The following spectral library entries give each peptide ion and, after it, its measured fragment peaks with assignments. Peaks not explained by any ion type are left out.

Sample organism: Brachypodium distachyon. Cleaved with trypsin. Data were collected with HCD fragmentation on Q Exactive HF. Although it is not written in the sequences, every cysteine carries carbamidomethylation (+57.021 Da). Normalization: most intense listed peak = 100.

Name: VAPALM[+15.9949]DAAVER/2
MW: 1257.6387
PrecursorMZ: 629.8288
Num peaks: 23
143.118 56 a2
171.113 32 b2
175.119 58 y1
240.134 11 int. APA
268.165 15 b3
282.181 37 int. PAL
304.161 11 y2
339.204 8 b4
403.228 12 y3
429.216 9 int. PALM[+15.9949]
460.729 9 y8 2+
474.269 24 y4
512.772 14 y10-CH4SO 2+
544.244 17 int. PALM[+15.9949]D
544.773 100 y10 2+
545.299 53 y5
660.330 61 y6
743.366 32 y7-CH4SO
785.381 10 b8
807.366 56 y7
920.446 42 y8
991.479 24 y9
1088.535 18 y10
Probability: 99%